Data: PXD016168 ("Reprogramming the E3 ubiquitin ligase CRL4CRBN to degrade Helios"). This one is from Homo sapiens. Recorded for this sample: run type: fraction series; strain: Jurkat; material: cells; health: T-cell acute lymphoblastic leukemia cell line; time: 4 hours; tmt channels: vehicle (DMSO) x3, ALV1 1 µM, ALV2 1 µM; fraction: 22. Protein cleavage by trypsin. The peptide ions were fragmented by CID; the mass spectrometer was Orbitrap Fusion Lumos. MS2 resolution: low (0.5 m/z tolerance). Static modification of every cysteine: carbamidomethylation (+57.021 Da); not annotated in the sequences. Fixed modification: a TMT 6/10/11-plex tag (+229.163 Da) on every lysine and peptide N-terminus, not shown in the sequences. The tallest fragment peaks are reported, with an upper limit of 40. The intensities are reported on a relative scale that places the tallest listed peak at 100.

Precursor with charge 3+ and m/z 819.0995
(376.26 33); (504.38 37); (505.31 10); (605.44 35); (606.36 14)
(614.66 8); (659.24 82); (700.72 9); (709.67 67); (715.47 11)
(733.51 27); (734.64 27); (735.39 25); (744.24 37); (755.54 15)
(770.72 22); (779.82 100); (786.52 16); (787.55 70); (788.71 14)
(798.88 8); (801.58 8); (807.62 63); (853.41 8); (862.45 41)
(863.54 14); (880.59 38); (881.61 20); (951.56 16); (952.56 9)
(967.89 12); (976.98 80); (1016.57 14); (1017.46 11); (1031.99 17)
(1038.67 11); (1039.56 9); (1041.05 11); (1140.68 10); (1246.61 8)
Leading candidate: VNSTANAETQATSAFQTQK 0.90
PTMs: only the fixed ones
Calculated monoisotopic mass: 2454.2756 Da
Error: +0.4 ppm
Share of listed intensity explained: 49%
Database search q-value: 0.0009
Assignments:
(376.26 33) = y1; (504.38 37) = y2; (505.31 10) = y2 13C; (605.44 35) = y3; (606.36 14) = y3 13C
(614.66 8) = unassigned; (659.24 82) = b11^2+; (700.72 9) = unassigned; (709.67 67) = b12^2+; (715.47 11) = y4-H2O
(733.51 27) = y4; (734.64 27) = unassigned; (735.39 25) = unassigned; (744.24 37) = unassigned; (755.54 15) = unassigned
(770.72 22) = unassigned; (779.82 100) = unassigned; (786.52 16) = unassigned; (787.55 70) = unassigned; (788.71 14) = unassigned
(798.88 8) = unassigned; (801.58 8) = unassigned; (807.62 63) = unassigned; (853.41 8) = unassigned; (862.45 41) = unassigned
(863.54 14) = unassigned; (880.59 38) = y5; (881.61 20) = y5 13C; (951.56 16) = y6; (952.56 9) = y6 13C
(967.89 12) = unassigned; (976.98 80) = b17^2+; (1016.57 14) = b8; (1017.46 11) = b8 13C; (1031.99 17) = unassigned
(1038.67 11) = y7; (1039.56 9) = y7 13C; (1041.05 11) = unassigned; (1140.68 10) = unassigned; (1246.61 8) = unassigned